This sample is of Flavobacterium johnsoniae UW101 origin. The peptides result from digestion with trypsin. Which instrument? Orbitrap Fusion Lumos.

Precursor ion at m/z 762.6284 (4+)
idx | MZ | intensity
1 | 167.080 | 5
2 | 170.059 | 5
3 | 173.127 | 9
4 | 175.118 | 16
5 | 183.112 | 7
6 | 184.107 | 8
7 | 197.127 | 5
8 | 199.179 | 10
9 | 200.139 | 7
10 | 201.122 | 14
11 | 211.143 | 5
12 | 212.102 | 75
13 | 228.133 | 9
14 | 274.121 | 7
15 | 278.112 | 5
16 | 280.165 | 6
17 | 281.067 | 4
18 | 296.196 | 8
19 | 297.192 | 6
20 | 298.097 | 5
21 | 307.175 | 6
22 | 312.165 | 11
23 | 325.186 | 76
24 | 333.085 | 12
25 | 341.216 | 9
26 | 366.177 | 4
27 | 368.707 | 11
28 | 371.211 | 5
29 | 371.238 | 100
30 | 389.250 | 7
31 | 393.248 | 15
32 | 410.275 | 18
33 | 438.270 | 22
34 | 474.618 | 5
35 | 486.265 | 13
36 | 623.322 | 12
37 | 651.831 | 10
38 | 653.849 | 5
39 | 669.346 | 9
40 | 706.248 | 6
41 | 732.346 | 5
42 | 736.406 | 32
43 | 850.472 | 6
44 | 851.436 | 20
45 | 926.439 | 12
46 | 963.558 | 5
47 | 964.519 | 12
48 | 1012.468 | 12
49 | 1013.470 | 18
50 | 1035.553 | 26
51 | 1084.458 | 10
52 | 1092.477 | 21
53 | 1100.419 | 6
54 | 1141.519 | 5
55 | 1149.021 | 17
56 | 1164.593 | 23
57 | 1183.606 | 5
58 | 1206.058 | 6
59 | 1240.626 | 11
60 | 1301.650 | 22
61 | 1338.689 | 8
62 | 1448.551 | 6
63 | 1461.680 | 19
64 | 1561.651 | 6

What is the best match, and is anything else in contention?
ISIPNLIIC(+57.02)GDYNIC(+57.02)HEAIDIHDPVR
Probability correct: 0.99

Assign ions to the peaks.
y1 +R at 175.118, y3 +PV at 371.238, y4 +D at 486.265, y5 +H at 623.322, y5²⁺ at 312.165, y6 +I at 736.406, y6²⁺ at 368.707, y7 +D at 851.436, y8 +I at 964.519, y9 +A at 1035.553, y10 +E at 1164.593, y11 +H at 1301.650, y12 +C(+57.02) at 1461.680, y15²⁺ +YNI at 926.439, y17²⁺ +GD at 1012.468, y18²⁺ +C(+57.02) at 1092.477, y19²⁺ +I at 1149.021, b2 +IS at 201.122, b2-H2O at 183.112, b3-H2O at 296.196, b4-H2O at 393.248, a2 at 173.127, internal PN-CO at 184.107, internal PV at 197.127, internal NL-CO at 200.139, internal IP at 211.143, internal PN at 212.102, internal NL at 228.133, internal IC(+57.02) at 274.121, internal YN at 278.112, internal C(+57.02)H at 298.097, internal IPN at 325.186, internal C(+57.02)GD at 333.085, internal NLI at 341.216, internal DIH at 366.177, internal IPNL at 438.270

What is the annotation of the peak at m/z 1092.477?
The signal at m/z 1092.477 corresponds to y18²⁺, namely the last 18 residues (CGDYNICHEAIDIHDPVR), charge 2+.

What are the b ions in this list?
b2.

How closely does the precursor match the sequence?
The calculated value is m/z 762.6324, and the resulting error is -5.2 ppm.

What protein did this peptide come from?
Exodeoxyribonuclease III Xth (Fjoh_0832, A5FLQ0), residues 138 to 163.